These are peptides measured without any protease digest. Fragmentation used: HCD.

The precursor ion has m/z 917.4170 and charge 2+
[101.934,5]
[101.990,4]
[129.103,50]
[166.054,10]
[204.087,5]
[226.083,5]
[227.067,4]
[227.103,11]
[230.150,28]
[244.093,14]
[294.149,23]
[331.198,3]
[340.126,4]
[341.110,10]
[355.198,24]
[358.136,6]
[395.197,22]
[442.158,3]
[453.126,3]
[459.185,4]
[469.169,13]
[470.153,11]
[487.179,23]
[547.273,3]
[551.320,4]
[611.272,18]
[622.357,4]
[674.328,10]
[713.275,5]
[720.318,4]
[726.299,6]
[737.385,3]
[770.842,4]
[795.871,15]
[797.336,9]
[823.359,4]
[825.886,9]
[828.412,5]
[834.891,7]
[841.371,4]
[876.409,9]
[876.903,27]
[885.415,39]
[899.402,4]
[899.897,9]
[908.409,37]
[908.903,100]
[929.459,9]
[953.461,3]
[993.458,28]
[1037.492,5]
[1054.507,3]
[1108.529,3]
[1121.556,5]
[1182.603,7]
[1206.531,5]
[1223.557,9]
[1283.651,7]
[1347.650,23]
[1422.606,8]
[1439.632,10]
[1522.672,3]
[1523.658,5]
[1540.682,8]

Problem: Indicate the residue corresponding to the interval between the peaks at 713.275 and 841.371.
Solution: Taking the difference yields 128.096, in agreement with lysine (K), residue mass 128.095.

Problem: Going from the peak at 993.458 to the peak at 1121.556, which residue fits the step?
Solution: Peak-to-peak difference 128.098; matches lysine (K), residue mass 128.095.

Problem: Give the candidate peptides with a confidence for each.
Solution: {"QDNEPEKPVADSETKM(+15.99)": 0.99}

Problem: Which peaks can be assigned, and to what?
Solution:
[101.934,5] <none>
[101.990,4] <none>
[129.103,50] <none>
[166.054,10] <y1>
[204.087,5] <none>
[226.083,5] <b2-H2O>
[227.067,4] <b2-NH3>
[227.103,11] <internal EP>
[230.150,28] <y2-CH4SO>
[244.093,14] <b2>
[294.149,23] <y2>
[331.198,3] <y3-CH4SO>
[340.126,4] <b3-H2O>
[341.110,10] <b3-NH3>
[355.198,24] <internal PEK>
[358.136,6] <b3>
[395.197,22] <y3>
[442.158,3] <none>
[453.126,3] <none>
[459.185,4] <a4>
[469.169,13] <b4-H2O>
[470.153,11] <b4-NH3>
[487.179,23] <b4>
[547.273,3] <y5-CH4SO>
[551.320,4] <internal PEKPV>
[611.272,18] <y5>
[622.357,4] <internal PEKPVA>
[674.328,10] <y12++>
[713.275,5] <b6>
[720.318,4] <b13++>
[726.299,6] <y6>
[737.385,3] <none>
[770.842,4] <b14++>
[795.871,15] <y14++>
[797.336,9] <y7>
[823.359,4] <b7-H2O>
[825.886,9] <b15-H2O++>
[828.412,5] <none>
[834.891,7] <b15++>
[841.371,4] <b7>
[876.409,9] <none>
[876.903,27] <none>
[885.415,39] <parent-CH4SO++>
[899.402,4] <none>
[899.897,9] <none>
[908.409,37] <parent-H2O++>
[908.903,100] <parent-NH3++>
[929.459,9] <y9-CH4SO>
[953.461,3] <none>
[993.458,28] <y9>
[1037.492,5] <b9>
[1054.507,3] <none>
[1108.529,3] <b10>
[1121.556,5] <y10>
[1182.603,7] <none>
[1206.531,5] <b11-NH3>
[1223.557,9] <b11>
[1283.651,7] <y12-CH4SO>
[1347.650,23] <y12>
[1422.606,8] <b13-NH3>
[1439.632,10] <b13>
[1522.672,3] <b14-H2O>
[1523.658,5] <b14-NH3>
[1540.682,8] <b14>

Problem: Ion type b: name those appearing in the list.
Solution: b2, b3, b4, b6, b7, b9, b10, b11, b13, b14 and b15.

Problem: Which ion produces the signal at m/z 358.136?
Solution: Ion b3 is the peak at m/z 358.136: the first 3 residues (QDN), charge 1+.

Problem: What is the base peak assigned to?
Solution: m/z 908.903: parent-NH3++, the whole peptide after loss of ammonia.